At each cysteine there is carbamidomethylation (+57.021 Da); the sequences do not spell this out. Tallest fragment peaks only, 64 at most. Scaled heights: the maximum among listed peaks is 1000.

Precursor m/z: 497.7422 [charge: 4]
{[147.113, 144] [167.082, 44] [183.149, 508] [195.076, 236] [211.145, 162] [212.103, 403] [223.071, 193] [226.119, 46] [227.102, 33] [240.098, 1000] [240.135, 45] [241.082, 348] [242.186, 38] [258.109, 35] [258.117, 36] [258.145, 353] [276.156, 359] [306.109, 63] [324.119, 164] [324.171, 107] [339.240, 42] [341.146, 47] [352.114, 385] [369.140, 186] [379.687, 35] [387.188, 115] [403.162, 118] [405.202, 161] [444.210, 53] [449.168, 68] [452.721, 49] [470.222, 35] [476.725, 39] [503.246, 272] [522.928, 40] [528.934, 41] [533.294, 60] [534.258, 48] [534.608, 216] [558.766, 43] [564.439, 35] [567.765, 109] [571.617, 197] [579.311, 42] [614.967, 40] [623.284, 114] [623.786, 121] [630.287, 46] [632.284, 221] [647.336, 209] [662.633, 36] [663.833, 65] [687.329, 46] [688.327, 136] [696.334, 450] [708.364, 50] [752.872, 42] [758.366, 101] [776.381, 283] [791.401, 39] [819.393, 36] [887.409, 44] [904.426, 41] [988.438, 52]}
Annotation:
y1+	147.113
y2+	276.156
y3+	405.202
y4+	533.294
y5+	647.336
y5++	324.171
y6+	776.381
y7+	904.426
y7++	452.721
y8++	503.246
y9++	567.765
y10++	632.284
y11++	696.334
y12++	752.872
y13+++	534.608
b2+	258.109
y2-H2O+	258.145
y3-H2O+	387.188
y6-H2O+	758.366
y6-H2O++	379.687
y7-NH3+	887.409
y7-NH3++	444.210
y9-H2O++	558.766
y10-H2O++	623.284
y10-NH3++	623.786
y11-H2O++	687.329
b2-H2O+	240.098
b2-NH3+	241.082
b3-H2O+	369.140
b6-NH3+	708.364
b9-NH3++	534.258
internal PI-CO	183.149
internal PI	211.145
internal EP	227.102
internal IK	242.186
internal PIK	339.240
Candidates: {"EQEPIKEETQENKEEK": "99%"}
Molecular formula: C82H134N22O35; Calculated mass: 1986.9382 Da; Explained intensity: 69%; Backbone bonds with an ion: 14 of 15; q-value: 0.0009; Precursor neutral mass: 1986.940 Da; Order not fixed by the main ion series: E1-Q2

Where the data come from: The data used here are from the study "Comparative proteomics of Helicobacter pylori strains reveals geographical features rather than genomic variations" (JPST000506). Conditions of this sample: organism: Helicobacter pylori. Cleaved with trypsin.